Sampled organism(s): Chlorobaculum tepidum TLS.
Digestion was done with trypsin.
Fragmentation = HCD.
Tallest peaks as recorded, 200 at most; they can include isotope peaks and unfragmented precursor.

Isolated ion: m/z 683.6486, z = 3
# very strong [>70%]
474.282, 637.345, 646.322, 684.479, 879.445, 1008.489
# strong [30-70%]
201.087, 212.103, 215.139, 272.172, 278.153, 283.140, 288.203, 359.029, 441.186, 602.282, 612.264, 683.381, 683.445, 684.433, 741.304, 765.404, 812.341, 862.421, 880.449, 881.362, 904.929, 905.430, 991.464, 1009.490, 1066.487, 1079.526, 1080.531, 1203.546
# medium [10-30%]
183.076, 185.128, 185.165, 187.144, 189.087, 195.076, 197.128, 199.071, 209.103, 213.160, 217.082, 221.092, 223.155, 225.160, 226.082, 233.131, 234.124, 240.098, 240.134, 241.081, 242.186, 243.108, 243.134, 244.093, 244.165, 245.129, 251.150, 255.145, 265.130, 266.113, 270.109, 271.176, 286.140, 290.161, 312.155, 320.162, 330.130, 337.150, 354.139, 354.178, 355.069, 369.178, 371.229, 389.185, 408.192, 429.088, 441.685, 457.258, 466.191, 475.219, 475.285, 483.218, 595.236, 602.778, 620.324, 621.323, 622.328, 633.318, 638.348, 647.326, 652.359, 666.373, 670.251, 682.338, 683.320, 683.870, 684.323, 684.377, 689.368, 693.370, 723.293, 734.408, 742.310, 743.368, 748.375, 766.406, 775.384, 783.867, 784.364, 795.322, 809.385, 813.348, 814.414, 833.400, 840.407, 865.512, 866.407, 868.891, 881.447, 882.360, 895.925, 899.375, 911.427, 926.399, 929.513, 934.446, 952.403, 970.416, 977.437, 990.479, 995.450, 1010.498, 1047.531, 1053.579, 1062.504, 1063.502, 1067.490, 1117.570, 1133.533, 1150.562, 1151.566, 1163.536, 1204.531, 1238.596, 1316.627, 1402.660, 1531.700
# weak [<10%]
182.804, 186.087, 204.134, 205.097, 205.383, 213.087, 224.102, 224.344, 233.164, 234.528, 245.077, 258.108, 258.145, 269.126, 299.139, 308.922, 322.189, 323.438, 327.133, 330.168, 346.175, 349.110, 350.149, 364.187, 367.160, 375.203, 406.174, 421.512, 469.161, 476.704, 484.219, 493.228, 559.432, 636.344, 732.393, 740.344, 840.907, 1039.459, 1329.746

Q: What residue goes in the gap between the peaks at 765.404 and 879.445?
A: The gap is 114.041, which matches asparagine (N), residue mass 114.043.

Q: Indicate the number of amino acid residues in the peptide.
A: Residue count: 18.

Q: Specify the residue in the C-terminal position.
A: R, that is, arginine.

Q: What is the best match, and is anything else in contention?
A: NPAAEEEASAAENQYWIR (confidence 98%)

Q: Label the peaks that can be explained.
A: 183.076 int(AE-H2O), 195.076 b2-NH3, 201.087 int(AE), 212.103 b2, 226.082 int(EN-H2O), 240.134 int(PAA), 243.108 int(NQ), 244.093 int(EN), 255.145 a3, 265.130 b3-H2O, 266.113 b3-NH3, 271.176 y2-NH3, 283.140 b3, 288.203 y2, 330.130 int(AEE), 337.150 b4-NH3, 350.149 int(YW), 354.178 b4, 369.178 int(PAAE), 406.174 int(NQY), 457.258 y3-NH3, 466.191 b5-NH3, 474.282 y3, 475.285 y3 isotope, 483.218 b5, 484.219 b5 isotope, 595.236 b6-NH3, 612.264 b6, 620.324 y4-NH3, 637.345 y4, 638.348 y4 isotope, 723.293 b7-H2O, 741.304 b7, 742.310 b7 isotope, 748.375 y5-NH3, 765.404 y5, 766.406 y5 isotope, 783.867 y13++, 784.364 y13++ isotope, 795.322 b8-NH3, 812.341 b8, 813.348 b8 isotope, 862.421 y6-NH3, 879.445 y6, 880.449 y6 isotope, 881.362 b9-H2O, 881.447 y6 2nd isotope, 882.360 b9-H2O isotope, 899.375 b9, 952.403 b10-H2O, 970.416 b10, 990.479 y7-H2O, 991.464 y7-NH3, 1008.489 y7, 1009.490 y7 isotope, 1010.498 y7 2nd isotope, 1062.504 y8-NH3, 1063.502 y8-NH3 isotope, 1079.526 y8, 1080.531 y8 isotope, 1133.533 y9-NH3, 1150.562 y9, 1151.566 y9 isotope